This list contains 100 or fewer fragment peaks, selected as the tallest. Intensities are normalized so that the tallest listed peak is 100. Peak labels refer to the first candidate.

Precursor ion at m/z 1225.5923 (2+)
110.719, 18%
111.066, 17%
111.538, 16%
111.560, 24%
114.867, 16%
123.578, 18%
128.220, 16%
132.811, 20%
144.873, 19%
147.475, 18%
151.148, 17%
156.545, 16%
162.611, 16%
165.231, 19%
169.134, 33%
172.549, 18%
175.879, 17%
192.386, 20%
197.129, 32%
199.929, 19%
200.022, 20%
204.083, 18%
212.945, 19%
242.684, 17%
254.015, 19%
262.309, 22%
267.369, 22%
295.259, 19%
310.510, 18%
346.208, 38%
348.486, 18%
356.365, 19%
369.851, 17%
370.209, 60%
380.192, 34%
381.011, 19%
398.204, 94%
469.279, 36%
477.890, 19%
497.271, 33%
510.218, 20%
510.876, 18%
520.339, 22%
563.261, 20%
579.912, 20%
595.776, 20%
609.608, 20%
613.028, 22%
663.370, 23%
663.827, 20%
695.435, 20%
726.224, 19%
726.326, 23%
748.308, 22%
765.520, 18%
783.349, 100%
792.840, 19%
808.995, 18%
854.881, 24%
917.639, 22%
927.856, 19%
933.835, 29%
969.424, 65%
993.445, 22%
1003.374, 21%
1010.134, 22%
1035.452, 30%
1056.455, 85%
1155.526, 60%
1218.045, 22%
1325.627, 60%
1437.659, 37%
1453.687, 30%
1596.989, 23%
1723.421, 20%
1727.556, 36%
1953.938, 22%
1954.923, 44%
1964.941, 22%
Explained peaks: 783.349 (y7), 398.204 (b5), 1056.455 (y9), 969.424 (y8), 1155.526 (y10), 1325.627 (y12), 370.209 (a5), 346.208 (y3), 469.279 (a6), 380.192 (b5-18), 497.271 (b6), 1453.687 (y13), 726.326 (y6), 563.261 (y5)
Top candidate: SGGPVVSNGELQGIVSWGYGC[+57.0215]AQK
Reliability: probable
Mods: carbamidomethylation on C21; Elemental formula: C106H164N30O35S; Theoretical neutral mass: 2449.1696 Da; Backbone bonds with an ion: 11 of 23; From protein: Trypsin-2 (PRSS2, P07478); Protein positions: 200-223

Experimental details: Source organism: Homo sapiens. Conditions of this sample: clinical group: histologically normal; time: adult; material: pancreas; extract: basic reversed-phase peptide fractionation; method: basic reversed-phase fractionation, LTQ Orbitrap Elite; fraction: 21. Fragmentation by HCD.